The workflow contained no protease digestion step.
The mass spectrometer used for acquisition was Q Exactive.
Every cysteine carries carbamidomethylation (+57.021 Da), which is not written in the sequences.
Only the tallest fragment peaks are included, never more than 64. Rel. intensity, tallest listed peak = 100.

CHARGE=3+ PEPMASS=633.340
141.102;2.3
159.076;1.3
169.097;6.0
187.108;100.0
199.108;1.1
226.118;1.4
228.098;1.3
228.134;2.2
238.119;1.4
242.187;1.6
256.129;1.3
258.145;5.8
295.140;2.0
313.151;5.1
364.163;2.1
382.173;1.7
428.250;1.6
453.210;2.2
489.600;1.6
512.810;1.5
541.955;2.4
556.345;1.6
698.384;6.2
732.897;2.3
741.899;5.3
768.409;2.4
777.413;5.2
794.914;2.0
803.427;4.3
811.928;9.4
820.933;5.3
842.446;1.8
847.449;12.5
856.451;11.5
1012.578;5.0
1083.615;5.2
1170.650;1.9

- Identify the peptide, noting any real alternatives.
  IKADKADKAAASGPASASAPA, 0.99

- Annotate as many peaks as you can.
  int AS at 159.076, y2-H2O at 169.097, y2 at 187.108, int GPA at 226.118, int PAS-H2O at 238.119, b2 at 242.187, int PAS at 256.129, y3 at 258.145, int ASGP at 313.151, b4 at 428.250, b5 at 556.345, b15²⁺ at 698.384, b16-H2O²⁺ at 732.897, b16²⁺ at 741.899, b17-H2O²⁺ at 768.409, b17²⁺ at 777.413, b18-H2O²⁺ at 811.928, b18²⁺ at 820.933, b19-H2O²⁺ at 847.449, b19²⁺ at 856.451, b10 at 1012.578, b11 at 1083.615, b12 at 1170.650